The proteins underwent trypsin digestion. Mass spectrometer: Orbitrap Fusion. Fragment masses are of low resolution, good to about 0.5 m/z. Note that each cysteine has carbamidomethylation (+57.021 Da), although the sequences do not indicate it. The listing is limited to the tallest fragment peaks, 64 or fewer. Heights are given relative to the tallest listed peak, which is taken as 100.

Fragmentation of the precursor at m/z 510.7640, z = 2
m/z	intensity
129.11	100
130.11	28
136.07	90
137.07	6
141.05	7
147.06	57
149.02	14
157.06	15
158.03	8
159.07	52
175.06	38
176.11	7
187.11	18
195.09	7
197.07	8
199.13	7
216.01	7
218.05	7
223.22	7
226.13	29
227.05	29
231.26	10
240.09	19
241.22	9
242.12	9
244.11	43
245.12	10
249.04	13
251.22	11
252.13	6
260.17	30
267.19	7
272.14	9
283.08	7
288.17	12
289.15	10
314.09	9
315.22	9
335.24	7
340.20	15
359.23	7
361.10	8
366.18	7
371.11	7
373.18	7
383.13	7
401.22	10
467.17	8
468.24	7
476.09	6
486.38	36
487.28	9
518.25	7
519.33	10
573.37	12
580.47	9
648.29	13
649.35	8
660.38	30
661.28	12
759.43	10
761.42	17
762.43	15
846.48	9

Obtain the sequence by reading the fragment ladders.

The uncharged mass of the precursor at m/z 510.7640 (2+) is 1019.513 Da.

We read the y series from the C-terminus, starting from water plus a proton (19.018):
y2 260.17: +241.15 = a gap that may be K/Q + L/I (this step gives no order)
y4 486.38: +226.21 = a gap that may be E + P, or L/I + L/I (this step gives no order)
y5 573.37: +86.99 = S
y6 660.38: +87.01 = S
y7 759.43: +99.05 = V
y8 846.48: +87.05 = S
Last y ion to whole peptide (MH+): 174.04 = maybe S + S

In the b series, reading runs from the N-terminus and begins at a proton (1.007):
b2 175.06: +174.05 = maybe S + S
b(n) 361.10: +186.04 = a gap that may be W, or A + D, or E + G, or S + V (this step gives no order)
b(n) 761.42: +400.32 = a gap (residues unknown)
Delta (MH+ - H2O - last b): 241.09 = a gap that may be K/Q + L/I (this step gives no order)

These singly charged ions give only part of the sequence: <174.05>SVSS<226.21><241.15>.

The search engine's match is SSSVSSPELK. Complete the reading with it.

174.05 Da is SS, whose residues add up to 174.064.
226.21 Da is PE, whose residues add up to 226.095.
241.15 Da is LK, whose residues add up to 241.179.
Its calculated mass is 1019.514 Da, and the precursor gives 1019.513.

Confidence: 99%
Ions assigned: 129.11 (y1-H2O); 147.06 (a2 or y1); 157.06 (b2-H2O); 175.06 (b2); 244.11 (b3-H2O); 260.17 (y2); 361.10 (b4); 486.38 (y4); 487.28 (y4 13C); 518.25 (b6-NH3); 573.37 (y5); 660.38 (y6); 661.28 (y6 13C); 759.43 (y7); 761.42 (b8); 846.48 (y8)